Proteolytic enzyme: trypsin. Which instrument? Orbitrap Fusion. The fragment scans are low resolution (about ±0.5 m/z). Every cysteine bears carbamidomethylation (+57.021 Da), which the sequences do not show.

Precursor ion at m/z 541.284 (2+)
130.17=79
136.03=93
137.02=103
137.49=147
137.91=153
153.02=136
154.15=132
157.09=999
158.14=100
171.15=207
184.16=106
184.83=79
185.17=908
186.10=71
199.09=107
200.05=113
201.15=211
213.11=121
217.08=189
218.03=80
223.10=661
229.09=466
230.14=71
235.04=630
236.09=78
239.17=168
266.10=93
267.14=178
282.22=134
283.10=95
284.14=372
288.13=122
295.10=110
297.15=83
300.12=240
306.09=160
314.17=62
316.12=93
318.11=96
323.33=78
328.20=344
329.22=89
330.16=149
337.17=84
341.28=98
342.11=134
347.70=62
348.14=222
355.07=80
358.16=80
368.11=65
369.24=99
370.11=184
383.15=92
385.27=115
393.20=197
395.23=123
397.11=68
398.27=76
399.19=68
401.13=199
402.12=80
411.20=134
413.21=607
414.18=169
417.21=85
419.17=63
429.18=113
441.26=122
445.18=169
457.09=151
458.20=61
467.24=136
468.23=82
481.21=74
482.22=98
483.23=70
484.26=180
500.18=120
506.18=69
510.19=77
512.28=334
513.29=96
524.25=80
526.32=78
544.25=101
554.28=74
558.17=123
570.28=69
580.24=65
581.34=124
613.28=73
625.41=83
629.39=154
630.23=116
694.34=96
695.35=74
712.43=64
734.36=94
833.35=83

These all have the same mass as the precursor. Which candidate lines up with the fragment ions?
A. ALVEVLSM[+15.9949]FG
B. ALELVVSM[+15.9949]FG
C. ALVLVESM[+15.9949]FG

A

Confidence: near certain
Peak assignments: 157.09 [a2], 185.17 [b2], 223.10 [y2], 266.10 [b3-H2O], 284.14 [b3], 370.11 [y3], 385.27 [a4], 395.23 [b4-H2O], 413.21 [b4], 414.18 [b4 13C], 457.09 [y4], 458.20 [y4 13C], 512.28 [b5], 513.29 [b5 13C], 570.28 [y5], 625.41 [b6], 694.34 [b7-H2O], 712.43 [b7]